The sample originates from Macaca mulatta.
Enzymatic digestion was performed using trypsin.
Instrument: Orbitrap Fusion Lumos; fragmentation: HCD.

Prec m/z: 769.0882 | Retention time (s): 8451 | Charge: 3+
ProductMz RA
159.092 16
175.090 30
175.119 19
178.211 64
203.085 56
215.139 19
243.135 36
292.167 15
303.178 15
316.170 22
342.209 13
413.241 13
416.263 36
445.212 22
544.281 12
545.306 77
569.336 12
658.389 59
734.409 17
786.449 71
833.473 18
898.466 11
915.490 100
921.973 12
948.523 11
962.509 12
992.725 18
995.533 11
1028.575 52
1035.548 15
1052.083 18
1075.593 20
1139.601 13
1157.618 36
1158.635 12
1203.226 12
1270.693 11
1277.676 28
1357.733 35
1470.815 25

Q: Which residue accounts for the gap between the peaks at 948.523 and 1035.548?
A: Observed difference: 87.025. Matching residue: serine (S). Residue mass: 87.032.

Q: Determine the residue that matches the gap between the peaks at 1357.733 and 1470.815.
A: Between the peaks lies a gap of 113.082, matching leucine or isoleucine (L/I), for which the residue mass is 113.084.

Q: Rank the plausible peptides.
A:
- MALEVYKLSLEIEQLELQR (99%)

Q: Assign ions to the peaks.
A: a2 (175.09); y1 (175.12); b2 (203.09); int LE-CO (215.14); int LE (243.14); int YK (292.17); y2 (303.18); b3 (316.17); int ALEV (413.24); y3 (416.26); b4 (445.21); b5 (544.28); y4 (545.31); y5 (658.39); y6 (786.45); y7-NH3 (898.47); y7 (915.49); b8 (948.52); y8 (1028.58); b9 (1035.55); y17(2+) (1052.08); y9-H2O (1139.60); y9 (1157.62); y10 (1270.69); b11 (1277.68); y11 (1357.73); y12 (1470.82)